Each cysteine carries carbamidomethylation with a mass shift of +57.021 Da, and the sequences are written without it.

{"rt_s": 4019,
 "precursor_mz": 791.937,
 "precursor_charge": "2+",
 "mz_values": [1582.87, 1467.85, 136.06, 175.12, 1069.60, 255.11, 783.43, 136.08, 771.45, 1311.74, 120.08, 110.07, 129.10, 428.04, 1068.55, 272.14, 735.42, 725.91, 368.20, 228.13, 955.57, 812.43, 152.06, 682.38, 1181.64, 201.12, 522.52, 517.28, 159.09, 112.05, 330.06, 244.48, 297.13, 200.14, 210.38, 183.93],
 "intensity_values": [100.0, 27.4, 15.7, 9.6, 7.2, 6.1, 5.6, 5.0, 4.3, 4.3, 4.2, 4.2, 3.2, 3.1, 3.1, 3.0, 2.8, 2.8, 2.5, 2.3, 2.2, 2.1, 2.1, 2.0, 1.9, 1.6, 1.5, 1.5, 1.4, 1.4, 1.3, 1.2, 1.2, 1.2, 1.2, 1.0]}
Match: DRLENAIQQLINR
Reliability: confident, 99%
PTMs: none; Molecular formula: C66H115N23O22; Monoisotopic mass: 1581.8587 Da; Bonds covered: 8 of 12; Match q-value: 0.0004; Stretches of unproven order: L3-E4, A6-I7, I11-N12
Labelled peaks:
175.12: y1
771.45: y6
955.57: y8
1069.60: y9
1311.74: y11
1467.85: y12
272.14: b2
812.43: b7
1068.55: b9
1181.64: b10
725.91: y12-NH3++
255.11: b2-NH3
368.20: b3-NH3
783.43: parent-NH3++
1582.87: parent

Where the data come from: Recorded for this sample: organism: Bacillus sp. The digest was prepared with trypsin.